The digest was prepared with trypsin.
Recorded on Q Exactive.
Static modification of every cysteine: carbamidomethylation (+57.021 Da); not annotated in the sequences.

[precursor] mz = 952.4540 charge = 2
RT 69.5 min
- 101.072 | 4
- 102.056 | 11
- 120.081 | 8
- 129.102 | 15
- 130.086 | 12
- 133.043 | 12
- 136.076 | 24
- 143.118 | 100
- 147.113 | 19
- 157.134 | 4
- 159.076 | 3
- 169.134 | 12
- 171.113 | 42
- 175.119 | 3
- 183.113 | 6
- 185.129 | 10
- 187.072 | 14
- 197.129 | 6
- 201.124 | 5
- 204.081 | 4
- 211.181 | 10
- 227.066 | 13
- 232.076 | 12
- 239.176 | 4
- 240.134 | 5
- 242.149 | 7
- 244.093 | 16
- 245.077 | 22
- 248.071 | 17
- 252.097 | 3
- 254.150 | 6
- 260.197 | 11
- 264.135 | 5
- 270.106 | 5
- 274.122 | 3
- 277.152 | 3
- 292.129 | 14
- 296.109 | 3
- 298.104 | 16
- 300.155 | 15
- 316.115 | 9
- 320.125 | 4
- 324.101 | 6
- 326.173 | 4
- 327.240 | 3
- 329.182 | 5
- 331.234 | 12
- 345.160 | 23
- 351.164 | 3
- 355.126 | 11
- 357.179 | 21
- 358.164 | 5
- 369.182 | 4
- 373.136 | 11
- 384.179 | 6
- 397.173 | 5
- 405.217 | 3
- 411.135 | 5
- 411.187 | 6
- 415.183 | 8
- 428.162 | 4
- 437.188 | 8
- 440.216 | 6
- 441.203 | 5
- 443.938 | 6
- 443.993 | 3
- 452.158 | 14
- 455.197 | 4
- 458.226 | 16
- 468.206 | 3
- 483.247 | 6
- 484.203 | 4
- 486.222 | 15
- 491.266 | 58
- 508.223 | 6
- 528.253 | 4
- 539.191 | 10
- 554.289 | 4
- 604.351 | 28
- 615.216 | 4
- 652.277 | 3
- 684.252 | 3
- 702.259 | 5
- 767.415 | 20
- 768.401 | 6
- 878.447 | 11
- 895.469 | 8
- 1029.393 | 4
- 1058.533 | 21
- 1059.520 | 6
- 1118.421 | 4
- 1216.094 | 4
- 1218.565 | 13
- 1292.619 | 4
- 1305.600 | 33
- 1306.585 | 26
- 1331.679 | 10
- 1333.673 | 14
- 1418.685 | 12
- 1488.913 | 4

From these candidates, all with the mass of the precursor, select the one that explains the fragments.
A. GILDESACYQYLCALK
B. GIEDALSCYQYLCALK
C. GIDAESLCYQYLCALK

Candidate B.

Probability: 99%
Fragment matches: 101.072 immonium Q; 102.056 immonium E; 129.102 y1-H2O; 130.086 y1-NH3; 133.043 immonium C(cam); 136.076 immonium Y; 143.118 a2; 147.113 y1; 157.134 int AL-CO; 159.076 int DA-CO; 171.113 b2; 183.113 int LS-H2O; 185.129 int AL; 187.072 int DA; 201.124 int LS; 204.081 int CA-CO; 227.066 int ED-H2O; 232.076 int CA; 245.077 int ED; 248.071 int SC; 260.197 y2; 264.135 int YQ-CO; 274.122 int LC; 292.129 int YQ; 296.109 int CY-CO; 298.104 int EDA-H2O; 300.155 b3; 316.115 int EDA; 324.101 int CY; 331.234 y3; 345.160 int LCA; 358.164 int IED; 397.173 b4-H2O; 405.217 int QYL; 411.135 int SCY; 415.183 b4; 437.188 int YLC; 452.158 int CYQ; 455.197 int YQY; 458.226 a5; 468.206 b5-H2O; 486.222 b5; 491.266 y4; 508.223 int YLCA; 539.191 int SCYQ; 604.351 y5; 767.415 y6; 878.447 y7-NH3; 895.469 y7; 1058.533 y8; 1218.565 y9; 1305.600 y10; 1418.685 y11